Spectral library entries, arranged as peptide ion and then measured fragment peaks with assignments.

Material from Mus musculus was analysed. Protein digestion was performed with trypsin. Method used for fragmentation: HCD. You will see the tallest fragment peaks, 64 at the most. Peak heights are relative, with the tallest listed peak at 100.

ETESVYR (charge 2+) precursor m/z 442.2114
70.0659[22] 72.0815[30] [immonium V] 74.0605[17] [immonium T] 84.0450[32] [immonium E-18] 84.0814[100] 86.0970[82] 101.0711[13] 102.0555[68] [a1] 110.0716[36] 114.0661[11]
117.0660[10] 120.0808[14] 129.1024[74] 130.0865[38] 136.0760[33] [immonium Y] 140.0707[38] 145.0611[25] 147.1128[57] 158.0926[12] [y1-17] 159.1130[11]
167.0809[15] 169.1333[15] 171.0764[11] 173.1288[44] 175.1189[75] [y1] 185.0919[50] 185.1646[11] 187.1082[11] 195.0766[17] 196.1442[11]
197.1287[35] 199.0710[18] 201.1234[14] 203.1024[20] [a2] 209.1390[11] 213.0867[42] [b2-18] 231.0969[11] [b2] 232.0925[14] 302.8433[11] 310.1795[12]
318.6310[16] 319.1246[16] 320.1298[18] 321.1560[25] [y2-17] 324.1177[12] 338.1826[100] [y2] 342.6859[10] 361.1849[17] 375.1748[32] 375.6683[58]
377.6452[39] 384.1765[30] 424.2135[17] 432.6771[32] 433.1744[39] 433.6868[17] 437.2538[26] [y3] 524.2827[63] [y4] 539.2562[55] 573.3326[17]
635.3135[19] [y5-18] 641.2966[14] 652.3381[11] 653.3259[29] [y5]
Confidence: fairly confident

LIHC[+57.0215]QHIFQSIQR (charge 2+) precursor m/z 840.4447
129.1026[9] 136.0759[4] 147.1129[4] 155.0934[3] 175.1193[23] [y1] 199.1812[7] [a2] 216.3929[9] 229.1182[3] 251.1508[4] [internal-IH] 268.0931[6]
298.0970[14] [internal-HC[+57.0215]] 303.1782[7] [y2] 346.2240[6] [b3-18] 364.2347[35] [b3] 408.1453[5] 426.1552[6] [internal-HC[+57.0215]Q] 503.2949[12] [y4] 524.2652[9] [b4] 539.2397[4] [internal-IHC[+57.0215]Q] 563.2180[4] [internal-HC[+57.0215]QH]
594.7986[4] 595.2944[5] 631.3547[9] [y5] 652.3283[9] [b5] 658.8301[13] [y10^2] 673.8300[5] 676.2988[6] 689.6295[4] 718.8506[7] [y11-17^2] 727.3600[100] [y11^2]
731.3426[5] 735.9259[4] 753.4175[3] 761.3876[8] [y6-17] 776.3451[12] 778.4258[37] [y6] 779.8639[4] 783.9023[11] [y12^2] 787.8784[15] 788.3903[12]
789.3869[16] [b6] 792.1744[3] 796.4083[3] 805.4347[3] 806.4116[5] 822.3831[7] 822.9172[6] 823.4187[11] 831.4114[5] 831.9346[10] [precursor-17^2]
832.4290[12] [precursor-17^2 isotope] 832.8705[8] 874.4664[4] 880.4895[5] 891.5055[22] [y7] 902.4689[9] [b7] 903.4591[5] 1028.5637[30] [y8] 1030.5520[4] 1139.5991[6] [y9-17]
1156.6278[22] [y9] 1188.5735[5] 1316.6510[37] [y10] 1453.7151[7] [y11]
Confidence: confident

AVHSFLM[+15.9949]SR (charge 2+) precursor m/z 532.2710
74.0604[5] 84.0446[12] 84.0813[29] 86.0969[48] [immonium L/I] 87.0555[6] 101.0709[6] 102.0551[9] 110.0715[100] [immonium H] 111.0552[7] 112.0870[7] [immonium R-17]
120.0808[25] [immonium F] 125.0710[6] 127.0866[5] 129.1022[45] 130.0865[17] 136.0757[19] 138.0662[8] 143.1178[30] [a2] 147.1128[32] 155.0810[6]
158.0924[9] [y1-17] 171.1126[8] [b2] 173.0921[6] 175.1191[32] [y1] 185.0915[7] 201.1223[6] 213.0877[9] 216.3617[7] 216.3879[6] 225.0984[15] [internal-HS]
234.1443[6] 237.1332[5] [internal-VH] 239.1392[8] 245.1256[6] [y2-17] 276.1567[6] 277.1182[12] 290.1607[18] [b3-18] 308.1710[31] [b3] 395.2047[6] [b4] 406.2124[15]
415.2188[38] [y7-64^2] 438.2115[31] [y7-18^2] 447.2179[79] [y7^2] 468.7053[6] 470.2577[6] 475.7585[11] 491.2674[8] 497.2234[8] 500.2765[12] 500.7692[6]
510.2535[8] 514.2801[20] 514.7493[8] 522.2681[7] [y4] 522.7524[7] 523.2711[15] [precursor-18^2] 523.7442[21] 605.3411[12] [y5-64] 637.3291[5] 669.3411[15] [y5]
674.3774[10] 692.3710[34] [y6-64] 756.3699[39] [y6] 829.4304[8] [y7-64]
Confidence: confident